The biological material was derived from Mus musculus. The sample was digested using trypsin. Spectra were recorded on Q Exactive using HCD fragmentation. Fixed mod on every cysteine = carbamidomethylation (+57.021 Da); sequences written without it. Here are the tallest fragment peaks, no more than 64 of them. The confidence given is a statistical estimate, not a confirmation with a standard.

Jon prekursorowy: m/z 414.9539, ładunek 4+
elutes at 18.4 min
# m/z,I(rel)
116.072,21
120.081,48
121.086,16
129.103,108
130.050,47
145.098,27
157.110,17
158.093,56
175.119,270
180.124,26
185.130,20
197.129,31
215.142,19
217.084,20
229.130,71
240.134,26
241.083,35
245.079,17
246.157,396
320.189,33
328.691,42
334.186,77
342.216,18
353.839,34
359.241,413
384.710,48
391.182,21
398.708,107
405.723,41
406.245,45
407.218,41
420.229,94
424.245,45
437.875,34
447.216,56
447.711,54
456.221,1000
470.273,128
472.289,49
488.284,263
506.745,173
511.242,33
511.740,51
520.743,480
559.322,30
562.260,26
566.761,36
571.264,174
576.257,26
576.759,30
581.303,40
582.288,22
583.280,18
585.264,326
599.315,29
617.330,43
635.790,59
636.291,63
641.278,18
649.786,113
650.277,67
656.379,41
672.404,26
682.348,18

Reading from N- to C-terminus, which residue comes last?
Arginine [R].

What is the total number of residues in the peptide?
The peptide has 13 residues.

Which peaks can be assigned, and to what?
157.110: b2++; 158.093: y1-NH3; 175.119: y1; 180.124: y3++; 185.130: internal-LA; 217.084: internal-ED-CO; 229.130: y2-NH3; 245.079: internal-ED; 246.157: y2; 334.186: b5++; 342.216: y3-NH3; 359.241: y3; 398.708: b6++; 424.245: b3-NH3; 447.216: b7-H2O++; 447.711: b7-NH3++; 456.221: b7++; 470.273: y4-H2O; 488.284: y4; 511.740: b8-H2O++; 520.743: b8++; 576.257: b9-H2O++; 576.759: b9-H2O++ iso1; 585.264: b9++; 599.315: y5-H2O; 617.330: y5; 641.278: b10-NH3++; 649.786: b10++

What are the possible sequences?
RRQPEEDEEELAR
P(correct): 0.99